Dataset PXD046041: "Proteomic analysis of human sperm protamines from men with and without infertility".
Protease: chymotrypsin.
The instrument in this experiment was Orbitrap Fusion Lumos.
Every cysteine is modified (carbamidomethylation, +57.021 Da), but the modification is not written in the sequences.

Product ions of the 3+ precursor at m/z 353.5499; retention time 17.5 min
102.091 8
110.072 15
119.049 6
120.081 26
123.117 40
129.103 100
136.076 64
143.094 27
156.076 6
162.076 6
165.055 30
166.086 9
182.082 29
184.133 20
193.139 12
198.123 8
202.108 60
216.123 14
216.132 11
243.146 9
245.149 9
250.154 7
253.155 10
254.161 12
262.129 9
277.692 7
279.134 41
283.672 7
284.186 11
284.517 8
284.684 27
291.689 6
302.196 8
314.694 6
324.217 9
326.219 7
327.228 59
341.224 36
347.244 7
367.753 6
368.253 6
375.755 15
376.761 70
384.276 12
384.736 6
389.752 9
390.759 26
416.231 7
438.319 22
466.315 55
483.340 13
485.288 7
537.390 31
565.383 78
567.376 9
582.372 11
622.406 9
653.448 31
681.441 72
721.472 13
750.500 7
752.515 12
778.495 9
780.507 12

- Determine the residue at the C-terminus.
  Tyrosine, symbol Y.

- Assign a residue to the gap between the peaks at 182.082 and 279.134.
  It works out to 97.052, which fits proline (P) (residue mass 97.053).

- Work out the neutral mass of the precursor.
  1057.628 Da, calculated as (m/z − 1.00728) × 3.

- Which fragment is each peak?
  136.076 (Y immonium), 182.082 (y1), 198.123 (b2-H2O), 216.132 (b2), 279.134 (y2), 291.689 (b5++), 341.224 (b6++), 390.759 (b7++), 466.315 (internal PRLV), 565.383 (internal PRLVV), 582.372 (b5), 653.448 (a6), 681.441 (b6), 752.515 (a7), 780.507 (b7)

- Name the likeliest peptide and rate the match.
  SKPRLVVPY
Confidence in the match: 99%

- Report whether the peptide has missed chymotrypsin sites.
  1 left uncut: after L5.

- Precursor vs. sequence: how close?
  From the calculated m/z, 353.5501, an error of -0.5 ppm follows.

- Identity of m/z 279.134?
  The ion y2 gives the peak at m/z 279.134; it corresponds to the last 2 residues (PY), charge 1+.